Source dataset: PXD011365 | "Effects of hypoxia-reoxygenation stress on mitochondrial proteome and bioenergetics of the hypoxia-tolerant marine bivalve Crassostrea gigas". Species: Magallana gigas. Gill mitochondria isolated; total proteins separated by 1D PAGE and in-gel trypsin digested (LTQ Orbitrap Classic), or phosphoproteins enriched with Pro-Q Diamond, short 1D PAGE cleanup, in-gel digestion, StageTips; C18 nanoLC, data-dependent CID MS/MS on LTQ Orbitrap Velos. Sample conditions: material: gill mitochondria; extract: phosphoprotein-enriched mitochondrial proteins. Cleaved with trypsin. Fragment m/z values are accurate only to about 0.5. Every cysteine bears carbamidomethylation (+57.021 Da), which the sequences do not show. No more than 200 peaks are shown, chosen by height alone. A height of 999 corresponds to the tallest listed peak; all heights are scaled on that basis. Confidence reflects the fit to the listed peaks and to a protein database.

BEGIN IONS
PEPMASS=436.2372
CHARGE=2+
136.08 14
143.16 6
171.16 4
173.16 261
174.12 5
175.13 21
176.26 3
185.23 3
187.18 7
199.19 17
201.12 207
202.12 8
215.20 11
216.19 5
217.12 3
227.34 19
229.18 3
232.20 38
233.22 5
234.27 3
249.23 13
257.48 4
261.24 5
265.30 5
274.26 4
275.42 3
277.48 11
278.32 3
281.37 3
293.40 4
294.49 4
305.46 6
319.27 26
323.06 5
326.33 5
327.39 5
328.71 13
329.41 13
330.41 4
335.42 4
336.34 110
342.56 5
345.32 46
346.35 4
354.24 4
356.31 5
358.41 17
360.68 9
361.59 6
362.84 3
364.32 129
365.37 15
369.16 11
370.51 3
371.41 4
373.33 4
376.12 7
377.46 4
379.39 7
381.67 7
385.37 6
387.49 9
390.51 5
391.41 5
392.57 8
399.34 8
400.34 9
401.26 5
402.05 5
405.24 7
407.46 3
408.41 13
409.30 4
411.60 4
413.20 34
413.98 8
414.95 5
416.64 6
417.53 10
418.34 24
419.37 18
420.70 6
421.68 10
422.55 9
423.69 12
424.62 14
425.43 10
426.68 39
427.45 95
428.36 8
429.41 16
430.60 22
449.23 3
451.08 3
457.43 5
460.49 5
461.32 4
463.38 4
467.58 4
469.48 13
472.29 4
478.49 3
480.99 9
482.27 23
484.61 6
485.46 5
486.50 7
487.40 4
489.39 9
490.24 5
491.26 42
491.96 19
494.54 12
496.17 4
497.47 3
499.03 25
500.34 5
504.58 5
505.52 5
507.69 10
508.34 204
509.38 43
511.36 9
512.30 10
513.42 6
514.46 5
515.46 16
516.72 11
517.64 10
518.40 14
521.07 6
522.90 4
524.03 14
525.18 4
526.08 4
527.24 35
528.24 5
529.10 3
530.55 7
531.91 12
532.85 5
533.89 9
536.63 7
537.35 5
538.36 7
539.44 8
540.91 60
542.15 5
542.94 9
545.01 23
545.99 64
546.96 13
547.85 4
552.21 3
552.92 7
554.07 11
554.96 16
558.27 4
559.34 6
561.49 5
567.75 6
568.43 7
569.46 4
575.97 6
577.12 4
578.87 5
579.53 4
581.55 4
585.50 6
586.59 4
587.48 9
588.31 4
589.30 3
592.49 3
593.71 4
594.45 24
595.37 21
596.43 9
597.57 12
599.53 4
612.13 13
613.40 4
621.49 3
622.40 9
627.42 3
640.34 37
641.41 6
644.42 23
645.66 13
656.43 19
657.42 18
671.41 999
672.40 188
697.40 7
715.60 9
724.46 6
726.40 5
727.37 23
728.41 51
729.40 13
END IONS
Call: SLYYLGR (99%)
Modifications: none
Elemental formula: C41H62N10O11
Precursor error: -0.1 ppm
Neutral mass: 870.460 Da
Labelled peaks:
a2 173.16
y1 175.13
b2 201.12
y2 232.20
y5^2 or a3 336.34
y3 345.32
b3 364.32
b3 isotope 365.37
precursor-18^2 427.45
y4-17 491.26
y4 508.34
b4 527.24
b4 isotope 528.24
b5 640.34
b5 isotope 641.41
y5 671.41
y5 isotope 672.40